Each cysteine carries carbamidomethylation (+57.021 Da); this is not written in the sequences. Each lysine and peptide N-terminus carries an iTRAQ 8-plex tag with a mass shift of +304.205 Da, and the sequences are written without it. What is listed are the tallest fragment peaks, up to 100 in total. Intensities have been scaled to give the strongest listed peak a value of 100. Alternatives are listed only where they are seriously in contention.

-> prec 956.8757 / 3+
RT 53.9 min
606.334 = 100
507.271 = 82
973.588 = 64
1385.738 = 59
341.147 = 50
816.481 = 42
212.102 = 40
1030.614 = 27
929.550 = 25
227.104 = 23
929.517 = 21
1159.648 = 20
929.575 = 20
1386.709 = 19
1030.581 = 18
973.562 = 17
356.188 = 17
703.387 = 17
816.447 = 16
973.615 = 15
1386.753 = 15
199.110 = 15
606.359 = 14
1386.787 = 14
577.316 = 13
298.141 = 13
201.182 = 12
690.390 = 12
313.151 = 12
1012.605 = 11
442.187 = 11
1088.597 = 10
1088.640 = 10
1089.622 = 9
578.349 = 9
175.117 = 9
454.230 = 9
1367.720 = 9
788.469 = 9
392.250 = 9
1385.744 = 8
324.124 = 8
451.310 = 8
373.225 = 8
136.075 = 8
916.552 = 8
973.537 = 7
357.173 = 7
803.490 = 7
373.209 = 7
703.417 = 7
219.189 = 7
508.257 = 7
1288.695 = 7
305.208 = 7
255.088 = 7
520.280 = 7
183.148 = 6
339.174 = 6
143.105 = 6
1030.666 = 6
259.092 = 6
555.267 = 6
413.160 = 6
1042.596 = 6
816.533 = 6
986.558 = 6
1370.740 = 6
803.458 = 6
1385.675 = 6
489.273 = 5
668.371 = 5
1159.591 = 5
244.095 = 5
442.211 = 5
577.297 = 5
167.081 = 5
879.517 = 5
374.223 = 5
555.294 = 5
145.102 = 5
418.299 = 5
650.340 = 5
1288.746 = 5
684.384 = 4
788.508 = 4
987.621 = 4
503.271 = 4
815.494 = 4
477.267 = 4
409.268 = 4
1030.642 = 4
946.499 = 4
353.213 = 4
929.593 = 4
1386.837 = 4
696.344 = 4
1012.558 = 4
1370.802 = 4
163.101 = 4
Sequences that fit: {"SDVPIITPNELPEADGLLLGFPTR": "99%"}
Formula: C123[13C]7H210N31[15N]O40 | Calculated monoisotopic mass: 2867.5587 Da | Intensity explained: 54% | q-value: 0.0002 | Protein's organism: Arachis hypogaea | Precursor neutral mass: 2867.605 Da
Fragment assignments: 606.334 is b3; 507.271 is b2; 973.588 is y9; 341.147 is PNE internal; 816.481 is b5; 212.102 is PN internal; 1030.614 is b7; 929.550 is b6; 227.104 is PE internal; 1159.648 is y11; 356.188 is y3-NH3; 703.387 is b4; 577.316 is y5; 298.141 is PEA internal; 690.390 is y6; 313.151 is TPN internal; 1012.605 is b7-H2O; 1088.597 is y10; 578.349 is a3; 175.117 is y1; 454.230 is PNEL internal; 1367.720 is y13-H2O; 392.250 is b1; 1385.744 is y13; 373.225 is y3; 916.552 is y8; 803.490 is y7; 1288.695 is y12; 520.280 is y4; 1370.740 is b10; 244.095 is NE internal; 503.271 is y4-NH3

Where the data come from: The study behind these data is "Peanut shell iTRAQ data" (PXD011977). The material is from Arachis hypogaea. Conditions of this sample: run type: fraction series; material: shell; extract: high-pH reversed-phase peptide fraction; itraq channels: mixed treatment conditions. The proteins had been digested by trypsin. The peptides were measured on TripleTOF 5600.